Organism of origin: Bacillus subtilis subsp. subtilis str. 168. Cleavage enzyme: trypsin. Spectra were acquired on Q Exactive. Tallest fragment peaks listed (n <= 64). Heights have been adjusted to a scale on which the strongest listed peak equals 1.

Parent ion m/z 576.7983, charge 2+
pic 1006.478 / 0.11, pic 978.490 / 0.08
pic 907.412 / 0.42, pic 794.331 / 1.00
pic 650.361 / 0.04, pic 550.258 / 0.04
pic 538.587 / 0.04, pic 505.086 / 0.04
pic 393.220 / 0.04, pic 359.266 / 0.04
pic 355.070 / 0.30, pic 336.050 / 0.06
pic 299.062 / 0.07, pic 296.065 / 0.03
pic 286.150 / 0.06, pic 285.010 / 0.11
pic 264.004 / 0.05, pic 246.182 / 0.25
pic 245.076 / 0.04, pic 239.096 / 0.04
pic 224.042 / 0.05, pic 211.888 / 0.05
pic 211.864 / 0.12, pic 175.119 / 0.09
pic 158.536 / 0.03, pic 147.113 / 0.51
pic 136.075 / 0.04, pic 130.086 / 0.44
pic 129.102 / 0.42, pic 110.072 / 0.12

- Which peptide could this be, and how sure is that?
  RETYEDIVK [near certain]

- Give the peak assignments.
  129.102: y1-H2O | 130.086: y1-NH3 | 136.075: immonium Y | 147.113: y1 | 245.076: int ED | 246.182: y2 | 286.150: b2 | 359.266: y3 | 550.258: b4 | 794.331: b6 | 907.412: b7 | 978.490: y8-H2O | 1006.478: b8

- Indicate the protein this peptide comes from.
  Diaminopimelate decarboxylase (lysA, P23630), residues 420 to 428.

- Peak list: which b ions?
  b2, b4, b6, b7 and b8.

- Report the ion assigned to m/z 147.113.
  At m/z 147.113 the ion is y1, which denotes the last residue (K), charge 1+.